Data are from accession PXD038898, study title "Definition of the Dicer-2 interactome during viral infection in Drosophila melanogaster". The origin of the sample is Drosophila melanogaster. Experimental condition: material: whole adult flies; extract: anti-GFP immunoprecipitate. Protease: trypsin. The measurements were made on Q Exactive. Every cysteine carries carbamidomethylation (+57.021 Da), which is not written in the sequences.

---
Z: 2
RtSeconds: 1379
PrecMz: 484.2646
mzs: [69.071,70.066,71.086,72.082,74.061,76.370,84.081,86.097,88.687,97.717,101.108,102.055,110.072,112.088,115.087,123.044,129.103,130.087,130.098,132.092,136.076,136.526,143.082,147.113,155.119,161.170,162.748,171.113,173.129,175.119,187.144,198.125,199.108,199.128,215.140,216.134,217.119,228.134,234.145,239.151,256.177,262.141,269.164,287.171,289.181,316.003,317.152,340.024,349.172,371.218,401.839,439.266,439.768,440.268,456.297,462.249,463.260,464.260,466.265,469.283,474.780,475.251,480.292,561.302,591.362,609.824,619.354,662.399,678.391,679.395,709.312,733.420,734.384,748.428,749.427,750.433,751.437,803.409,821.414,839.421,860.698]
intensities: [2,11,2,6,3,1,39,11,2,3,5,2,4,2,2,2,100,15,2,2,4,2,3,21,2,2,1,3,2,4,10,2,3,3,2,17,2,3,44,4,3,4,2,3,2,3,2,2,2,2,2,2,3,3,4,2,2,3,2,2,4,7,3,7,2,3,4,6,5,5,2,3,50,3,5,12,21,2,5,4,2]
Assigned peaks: imm. V (72.08) | imm. T (74.06) | imm. K-NH3 (84.08) | imm. K (101.11) | imm. R-NH3 (112.09) | y1-H2O (129.10) | y1-NH3 (130.09) | imm. Y (136.08) | y1 (147.11) | y2-H2O (216.13) | y2-NH3 (217.12) | y2 (234.15) | b2-NH3 (239.15) | b2 (256.18) | y3 (349.17) | b4-NH3 (439.27) | b4 (456.30) | a5 (591.36) | b5 (619.35) | b6 (734.38) | b7-H2O (803.41) | b7 (821.41)
Candidates:
1. VRTVYDSK	99%
Mods: none | Calculated mass: 966.5134 Da | Error: +1.2 ppm | Backbone bonds with an ion: 5 of 7 | Precursor neutral mass: 966.515 Da